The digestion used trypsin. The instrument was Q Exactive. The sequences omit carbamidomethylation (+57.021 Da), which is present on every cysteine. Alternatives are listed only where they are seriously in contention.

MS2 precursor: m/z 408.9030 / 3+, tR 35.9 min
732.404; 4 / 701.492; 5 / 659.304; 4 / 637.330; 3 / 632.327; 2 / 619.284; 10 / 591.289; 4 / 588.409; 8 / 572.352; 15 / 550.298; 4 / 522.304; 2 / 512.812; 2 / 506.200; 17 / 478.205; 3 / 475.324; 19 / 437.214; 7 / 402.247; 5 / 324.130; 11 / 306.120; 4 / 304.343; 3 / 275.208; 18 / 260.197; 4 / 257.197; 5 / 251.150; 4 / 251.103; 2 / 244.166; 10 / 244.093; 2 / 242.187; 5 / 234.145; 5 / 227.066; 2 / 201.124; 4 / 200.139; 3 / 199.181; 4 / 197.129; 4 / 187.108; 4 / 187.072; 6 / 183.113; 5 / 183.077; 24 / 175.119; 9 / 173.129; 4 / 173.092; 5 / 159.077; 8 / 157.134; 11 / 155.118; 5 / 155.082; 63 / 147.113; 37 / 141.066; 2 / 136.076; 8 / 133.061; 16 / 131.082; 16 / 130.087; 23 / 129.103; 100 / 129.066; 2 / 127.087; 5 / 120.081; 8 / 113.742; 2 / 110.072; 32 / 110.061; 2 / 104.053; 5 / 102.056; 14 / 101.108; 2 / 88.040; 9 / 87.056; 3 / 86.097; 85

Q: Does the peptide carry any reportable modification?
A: No, there is none to report.

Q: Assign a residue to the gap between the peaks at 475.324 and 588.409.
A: Subtraction gives 113.085, which matches the residue mass of leucine or isoleucine (L/I) (113.084).

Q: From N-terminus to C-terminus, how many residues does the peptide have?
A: Number of residues: 11.

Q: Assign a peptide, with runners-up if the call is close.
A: EAGEHLISIKK
How sure: high

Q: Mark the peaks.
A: 147.113 y1 | 275.208 y2 | 475.324 y4 | 588.409 y5 | 701.492 y6 | 512.812 y9++ | 129.103 y1-H2O | 130.087 y1-NH3 | 257.197 y2-H2O | 183.077 b2-H2O | 506.200 b5-H2O | 619.284 b6-H2O | 102.056 a1 | 173.092 a2 | 129.066 int AG | 159.077 int GE-CO | 173.129 int IS-CO | 183.113 int IS-H2O | 187.072 int GE | 201.124 int IS | 242.187 int IK | 251.150 int HL | 306.120 int GEH-H2O | 324.130 int GEH | 437.214 int GEHL | 86.097 imm L/I | 101.108 imm K | 110.072 imm H

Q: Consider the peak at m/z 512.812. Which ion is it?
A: At m/z 512.812: y9++, corresponding to the last 9 residues (GEHLISIKK), charge 2+.

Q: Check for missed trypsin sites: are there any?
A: The missed-cleavage count is 1, with no cut after K10.

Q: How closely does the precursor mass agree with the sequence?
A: Theoretical m/z 408.9031; mass error -0.2 ppm.